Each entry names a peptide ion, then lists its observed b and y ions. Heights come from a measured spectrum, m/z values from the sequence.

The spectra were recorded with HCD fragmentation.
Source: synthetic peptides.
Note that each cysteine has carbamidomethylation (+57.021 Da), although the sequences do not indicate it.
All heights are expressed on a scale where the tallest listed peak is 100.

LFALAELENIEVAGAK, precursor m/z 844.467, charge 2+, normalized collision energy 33
147.113 | 4 y1; 218.150 | 2 y2; 261.160 | 71 b2; 275.171 | 12 y3; 332.197 | 100 b3;
346.208 | 25 y4; 445.277 | 26 y5; 445.281 | 26 b4; 516.318 | 5 b5; 574.320 | 22 y6;
622.330 | 1 y12^2; 645.361 | 8 b6; 687.404 | 11 y7; 758.445 | 2 b7; 801.446 | 24 y8;
887.487 | 1 b8; 930.489 | 39 y9; 1001.530 | 2 b9; 1043.573 | 39 y10; 1114.614 | 1 b10;
1172.616 | 45 y11; 1243.653 | 59 y12; 1243.657 | 59 b11; 1356.737 | 15 y13; 1427.774 | 13 y14

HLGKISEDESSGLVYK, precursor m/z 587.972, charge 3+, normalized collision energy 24
147.113 | 34 y1; 251.150 | 51 b2; 310.176 | 59 y2; 383.216 | 13 b7^2; 440.730 | 40 b8^2;
505.251 | 37 b9^2; 620.794 | 27 b12^2; 666.382 | 26 y6; 677.336 | 58 b13^2; 726.870 | 35 b14^2;
727.872 | 12 y13^2; 753.414 | 75 y7; 756.383 | 100 y14^2; 812.925 | 89 y15^2; 882.457 | 38 y8;
997.484 | 21 y9

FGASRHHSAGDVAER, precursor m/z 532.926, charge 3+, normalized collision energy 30
175.119 | 29 y1; 397.196 | 51 b7^2; 440.712 | 100 b8^2; 471.225 | 65 y9^2; 474.267 | 41 y4;
476.231 | 39 b9^2; 646.315 | 67 y6; 656.326 | 57 b6; 661.321 | 42 y12^2; 711.829 | 39 b14^2;
717.353 | 86 y7; 725.351 | 99 y14^2; 804.385 | 67 y8

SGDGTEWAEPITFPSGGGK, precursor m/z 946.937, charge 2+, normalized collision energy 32
145.061 | 2 b2; 147.113 | 1 y1; 204.134 | 2 y2; 260.088 | 4 b3; 261.156 | 3 y3;
317.109 | 3 b4; 318.177 | 8 y4; 405.209 | 9 y5; 418.157 | 4 b5; 480.761 | 1 y10^2;
502.262 | 100 y6; 547.199 | 5 b6; 649.330 | 23 y7; 733.279 | 4 b7; 750.378 | 21 y8;
804.316 | 7 b8; 863.462 | 3 y9; 933.358 | 4 b9; 960.515 | 52 y10; 1089.557 | 11 y11;
1160.595 | 13 y12; 1346.674 | 9 y13; 1391.611 | 1 b13; 1475.717 | 2 y14

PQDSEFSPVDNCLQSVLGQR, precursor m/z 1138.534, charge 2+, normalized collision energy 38
175.119 | 35 y1; 226.119 | 79 b2; 303.178 | 7 y2; 341.146 | 100 b3; 360.199 | 40 y3;
428.178 | 28 b4; 473.283 | 42 y4; 557.220 | 34 b5; 572.352 | 17 y5; 659.383 | 39 y6;
704.289 | 8 b6; 787.442 | 26 y7; 791.321 | 7 b7; 900.526 | 16 y8; 1060.557 | 20 y9;
1174.600 | 75 y10; 1289.627 | 28 y11; 1388.695 | 9 y12; 1485.748 | 82 y13; 1572.780 | 27 y14;
1719.848 | 6 y15

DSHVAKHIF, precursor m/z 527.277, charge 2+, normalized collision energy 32
166.086 | 18 y1; 203.066 | 5 b2; 279.170 | 42 y2; 340.125 | 95 b3; 388.196 | 58 b7^2;
416.229 | 35 y3; 426.248 | 66 y7^2; 439.194 | 50 b4; 444.738 | 100 b8^2; 469.764 | 34 y8^2;
510.231 | 28 b5; 544.324 | 9 y4; 615.361 | 37 y5; 638.326 | 14 b6; 714.430 | 27 y6;
775.385 | 10 b7; 851.489 | 3 y7; 888.469 | 2 b8

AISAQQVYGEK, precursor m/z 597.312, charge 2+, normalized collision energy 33
147.113 | 10 y1; 185.128 | 44 b2; 272.160 | 14 b3; 276.155 | 4 y2; 333.177 | 30 y3;
343.198 | 2 b4; 426.217 | 4 y7^2; 461.735 | 2 y8^2; 471.256 | 1 b5; 496.240 | 62 y4;
505.251 | 1 y9^2; 561.793 | 1 y10^2; 595.309 | 26 y5; 599.315 | 1 b6; 698.383 | 1 b7;
723.367 | 28 y6; 851.426 | 24 y7; 861.446 | 1 b8; 922.463 | 20 y8; 1009.495 | 100 y9;
1122.579 | 1 y10

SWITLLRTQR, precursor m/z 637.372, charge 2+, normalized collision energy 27
175.119 | 67 y1; 274.119 | 100 b2; 303.178 | 9 y2; 387.203 | 22 b3; 404.225 | 21 y3;
444.275 | 7 y7^2; 488.250 | 12 b4; 500.817 | 10 y8^2; 560.326 | 8 y4; 593.856 | 8 y9^2;
673.410 | 6 y5; 786.494 | 6 y6; 870.520 | 90 b7; 887.542 | 11 y7; 971.567 | 5 b8;
1099.626 | 38 b9

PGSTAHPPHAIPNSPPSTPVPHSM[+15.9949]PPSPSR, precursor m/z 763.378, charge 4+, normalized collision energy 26
320.674 | 3 y6^2; 441.714 | 5 b9^2; 477.233 | 57 b10^2; 533.775 | 65 b11^2; 551.257 | 18 b6;
554.764 | 35 y10^2; 562.947 | 61 y16^3; 639.323 | 10 b13^2; 640.341 | 11 y6; 652.824 | 11 y12^2;
662.323 | 100 y19^3; 682.839 | 17 b14^2; 700.018 | 4 y20^3; 703.348 | 4 y13^2; 731.365 | 11 b15^2;
745.363 | 14 b8; 787.377 | 4 y7; 795.391 | 33 y15^2; 834.085 | 35 y24^3; 843.917 | 81 y16^2;
882.422 | 5 b9; 887.433 | 33 y17^2; 903.450 | 4 y26^3; 944.455 | 5 y18^2; 953.459 | 11 b10;
971.992 | 16 b20^2; 992.981 | 78 y19^2; 1066.543 | 70 b11; 1108.520 | 16 y10; 1304.642 | 4 y12;
1364.671 | 4 b14

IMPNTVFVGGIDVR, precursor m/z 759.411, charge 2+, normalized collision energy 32
175.119 | 15 y1; 245.132 | 9 b2; 274.187 | 100 y2; 389.214 | 5 y3; 559.320 | 9 y5;
616.341 | 58 y6; 637.349 | 3 y12^2; 715.410 | 39 y7; 862.478 | 83 y8; 961.547 | 10 y9;
1062.594 | 6 y10; 1176.637 | 3 y11; 1273.690 | 9 y12

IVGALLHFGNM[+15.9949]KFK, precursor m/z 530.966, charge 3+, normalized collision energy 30
147.113 | 5 y1; 213.160 | 18 b2; 270.181 | 2 b3; 294.181 | 8 y2; 341.218 | 2 b4;
422.276 | 2 y3; 512.755 | 12 y8^2; 569.297 | 8 y9^2; 625.839 | 7 y10^2; 649.358 | 2 b12^2;
661.358 | 3 y11^2; 689.869 | 100 y12^2; 739.403 | 34 y13^2; 887.444 | 11 y7; 1024.503 | 12 y8;
1137.587 | 2 y9

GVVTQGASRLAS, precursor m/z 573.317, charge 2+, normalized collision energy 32
106.050 | 3 y1; 157.097 | 23 b2; 177.087 | 3 y2; 256.166 | 21 b3; 290.171 | 1 y3;
357.213 | 12 b4; 395.214 | 3 y8^2; 428.735 | 6 b9^2; 445.738 | 5 y9^2; 446.272 | 5 y4;
485.272 | 4 b5; 485.277 | 4 b10^2; 495.272 | 1 y10^2; 520.796 | 1 b11^2; 533.304 | 14 y5;
542.293 | 1 b6; 604.341 | 12 y6; 613.330 | 2 b7; 661.363 | 100 y7; 700.362 | 4 b8;
789.421 | 44 y8; 856.464 | 8 b9; 890.469 | 67 y9; 969.548 | 3 b10; 989.537 | 14 y10;
1040.585 | 1 b11

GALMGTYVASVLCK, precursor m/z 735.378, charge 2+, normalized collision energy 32
129.066 | 5 b2; 147.113 | 12 y1; 242.150 | 100 b3; 307.143 | 33 y2; 373.190 | 7 b4;
420.228 | 29 y3; 430.212 | 4 b5; 470.252 | 2 y8^2; 519.296 | 11 y4; 531.260 | 4 b6;
606.328 | 28 y5; 614.807 | 2 y11^2; 671.349 | 2 y12^2; 677.365 | 48 y6; 694.323 | 2 b7;
776.433 | 40 y7; 793.391 | 2 b8; 939.497 | 36 y8; 1040.544 | 17 y9; 1097.566 | 66 y10;
1228.606 | 24 y11

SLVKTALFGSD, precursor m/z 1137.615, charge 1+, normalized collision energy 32
201.123 | 100 b2; 221.077 | 5 y2; 278.098 | 7 y3; 300.192 | 45 b3; 425.167 | 15 y4;
428.287 | 22 b4; 529.334 | 65 b5; 538.251 | 9 y5; 600.372 | 77 b6; 713.456 | 50 b7;
838.430 | 35 y8; 860.524 | 26 b8; 917.545 | 11 b9; 937.499 | 11 y9